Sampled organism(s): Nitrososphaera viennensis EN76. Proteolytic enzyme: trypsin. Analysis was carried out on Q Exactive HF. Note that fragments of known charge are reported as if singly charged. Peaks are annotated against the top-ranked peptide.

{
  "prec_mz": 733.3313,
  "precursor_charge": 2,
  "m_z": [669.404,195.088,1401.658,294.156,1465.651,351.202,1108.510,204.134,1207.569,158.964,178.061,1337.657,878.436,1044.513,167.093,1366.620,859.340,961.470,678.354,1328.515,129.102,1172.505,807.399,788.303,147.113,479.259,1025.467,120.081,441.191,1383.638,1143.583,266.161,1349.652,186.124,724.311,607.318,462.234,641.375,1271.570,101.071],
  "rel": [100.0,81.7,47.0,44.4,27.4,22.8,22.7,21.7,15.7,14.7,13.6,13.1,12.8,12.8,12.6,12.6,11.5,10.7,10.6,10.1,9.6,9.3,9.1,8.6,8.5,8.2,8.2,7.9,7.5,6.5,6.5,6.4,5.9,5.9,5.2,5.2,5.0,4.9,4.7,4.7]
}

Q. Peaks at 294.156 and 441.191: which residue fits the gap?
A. Delta = 147.035; match: methionine (M) with oxidation (residue mass 147.035).

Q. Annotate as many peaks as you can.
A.
147.113	y1
204.134	y2
351.202	y3
479.259	y4
607.318	y5
678.354	y6
807.399	y7
878.436	y8
1025.467	y9
1172.505	y10
1271.570	y11
195.088	b2
294.156	b3
441.191	b4
788.303	b7
859.340	b8
129.102	y1-H2O
186.124	y2-H2O
462.234	y4-NH3
961.470	y9-CH4SO
1108.510	y10-CH4SO
1207.569	y11-CH4SO
724.311	b7-CH4SO
167.093	a2
266.161	a3
1465.651	prec
101.071	imm Q
120.081	imm F

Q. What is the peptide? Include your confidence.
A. GHVM[+15.9949]M[+15.9949]AEAQQFGK
Confidence in the match: near certain, 99%

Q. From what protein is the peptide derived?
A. Putative NAD-dependent alcohol dehydrogenase (adh4, A0A060HUC6), residues 332 to 344.

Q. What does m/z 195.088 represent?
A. The peak at m/z 195.088 comes from b2, that is, the first 2 residues (GH), charge 1+.